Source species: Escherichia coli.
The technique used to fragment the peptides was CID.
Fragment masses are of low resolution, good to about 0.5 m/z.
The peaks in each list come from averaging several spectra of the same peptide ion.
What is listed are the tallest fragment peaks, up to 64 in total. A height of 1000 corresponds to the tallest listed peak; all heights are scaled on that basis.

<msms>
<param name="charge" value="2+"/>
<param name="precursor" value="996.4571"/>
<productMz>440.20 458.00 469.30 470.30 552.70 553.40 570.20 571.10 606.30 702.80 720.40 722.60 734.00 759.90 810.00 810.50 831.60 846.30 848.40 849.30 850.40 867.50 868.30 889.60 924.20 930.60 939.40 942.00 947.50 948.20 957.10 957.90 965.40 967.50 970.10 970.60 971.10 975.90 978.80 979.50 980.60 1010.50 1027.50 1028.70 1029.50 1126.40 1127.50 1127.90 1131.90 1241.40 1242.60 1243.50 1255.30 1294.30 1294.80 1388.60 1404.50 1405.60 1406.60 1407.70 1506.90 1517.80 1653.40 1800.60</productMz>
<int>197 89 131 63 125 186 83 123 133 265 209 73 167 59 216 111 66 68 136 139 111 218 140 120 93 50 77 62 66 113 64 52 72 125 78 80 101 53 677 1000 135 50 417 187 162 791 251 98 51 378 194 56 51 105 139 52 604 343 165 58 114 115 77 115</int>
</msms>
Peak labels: 469.30 [y3], 606.30 [y4], 720.40 [y5], 867.50 [y6], 1027.50 [y7], 1126.40 [y8], 1241.40 [y9], 1404.50 [y10], 702.80 [y10^2], 1517.80 [y11], 810.00 [y12^2], 965.40 [b9], 1010.50 [y7-NH3], 458.00 [b5-NH3], 570.20 [b6-H2O], 571.10 [b6-NH3], 848.40 [b8-H2O], 947.50 [b9-H2O], 849.30 [b8-NH3 or y6-H2O], 1028.70 [y7 M+1], 1127.50 [y8 M+1], 1242.60 [y9 M+1], 1405.60 [y10 M+1]
Putative IDs:
#1 QSSATIYDVC[Carbamidomethyl]FNHFFR	0.99
Theoretical neutral mass: 1990.8996 Da
Explained intensity: 49%
Protein match: Pyruvate dehydrogenase E1 component (aceE, P0AFG8)
Location: 112-127
Protein's organism: Escherichia coli
Order not fixed by the main ion series: Q1-A4, F14-R16